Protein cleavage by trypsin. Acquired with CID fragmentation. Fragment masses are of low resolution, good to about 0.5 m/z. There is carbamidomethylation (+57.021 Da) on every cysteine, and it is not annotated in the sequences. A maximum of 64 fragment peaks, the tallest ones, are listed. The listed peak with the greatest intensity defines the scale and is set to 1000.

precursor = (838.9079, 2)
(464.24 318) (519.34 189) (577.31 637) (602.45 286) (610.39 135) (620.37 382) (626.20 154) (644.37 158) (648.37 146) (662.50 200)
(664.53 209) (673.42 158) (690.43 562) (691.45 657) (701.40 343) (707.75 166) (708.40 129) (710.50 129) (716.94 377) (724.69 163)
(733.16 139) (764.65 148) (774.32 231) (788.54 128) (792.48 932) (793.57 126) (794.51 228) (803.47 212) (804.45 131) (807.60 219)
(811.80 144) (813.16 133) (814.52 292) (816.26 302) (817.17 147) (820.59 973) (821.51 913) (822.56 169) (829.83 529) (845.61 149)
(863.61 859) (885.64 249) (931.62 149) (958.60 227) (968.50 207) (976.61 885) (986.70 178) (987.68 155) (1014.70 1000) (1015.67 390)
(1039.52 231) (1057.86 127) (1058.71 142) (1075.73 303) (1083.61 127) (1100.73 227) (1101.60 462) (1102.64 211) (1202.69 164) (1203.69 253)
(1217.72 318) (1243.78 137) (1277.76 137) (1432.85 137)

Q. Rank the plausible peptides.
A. IMSQGNDQIILCER
How sure: very strong
Also possible: n/a

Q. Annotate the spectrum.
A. {"y3": 464.24, "y4": 577.31, "y5-NH3 or y11^2": 673.42, "y5": 690.43, "y12^2": 716.94, "y6": 803.47, "y6+i": 804.45, "precursor-H2O^2": 829.83, "y7": 931.62, "b10-NH3": 1083.61, "b10": 1100.73, "y10": 1217.72, "y12": 1432.85}

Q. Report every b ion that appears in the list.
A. b10.

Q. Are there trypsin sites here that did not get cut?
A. No site was missed.

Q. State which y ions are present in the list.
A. y3, y4, y5, y6, y7, y10 and y12.